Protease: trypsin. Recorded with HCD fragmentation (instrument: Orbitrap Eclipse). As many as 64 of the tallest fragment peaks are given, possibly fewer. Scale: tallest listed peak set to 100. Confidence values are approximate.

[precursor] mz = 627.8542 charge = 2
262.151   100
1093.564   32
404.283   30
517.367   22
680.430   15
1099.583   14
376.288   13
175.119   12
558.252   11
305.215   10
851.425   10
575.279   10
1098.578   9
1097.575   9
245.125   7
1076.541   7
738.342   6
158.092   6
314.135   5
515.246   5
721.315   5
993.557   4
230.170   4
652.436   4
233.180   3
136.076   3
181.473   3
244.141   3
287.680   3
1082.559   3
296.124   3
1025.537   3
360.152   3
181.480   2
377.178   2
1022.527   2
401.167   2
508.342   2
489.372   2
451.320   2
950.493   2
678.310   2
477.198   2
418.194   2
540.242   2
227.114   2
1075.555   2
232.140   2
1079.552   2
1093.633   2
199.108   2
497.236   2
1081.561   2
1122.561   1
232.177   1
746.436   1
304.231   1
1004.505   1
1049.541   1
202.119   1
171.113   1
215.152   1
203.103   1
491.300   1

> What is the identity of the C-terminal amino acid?
Arginine, i.e. R.

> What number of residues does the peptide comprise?
Its length is 8 residues.

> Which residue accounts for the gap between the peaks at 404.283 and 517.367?
Delta = 113.084; match: leucine or isoleucine (L/I) (residue mass 113.084).

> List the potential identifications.
(+304.21)-VIYPTDSR [confident, 99%]

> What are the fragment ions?
immonium Y 136.076
y1-17 158.092
PT-28 internal 171.113
y1 175.119
PT internal 199.108
y2-18 244.141
y2-17 245.125
y2 262.151
PTD-18 internal 296.124
tag ion 305.215
PTD internal 314.135
y3-17 360.152
a1 376.288
y3 377.178
PTDS internal 401.167
b1 404.283
YPTD internal 477.198
a2 489.372
b2 517.367
y5-17 558.252
y5 575.279
a3 652.436
b3 680.430
y6-17 721.315
y6 738.342
y7 851.425
b6 993.557

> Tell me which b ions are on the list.
b1, b2, b3 and b6.

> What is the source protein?
Choline transporter-like protein 2 (SLC44A2, Q8IWA5, Homo sapiens), residues 63 to 70 (shared; other genes: 1).

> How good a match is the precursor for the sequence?
Taking 627.8543 as the calculated m/z, the error equals -0.2 ppm.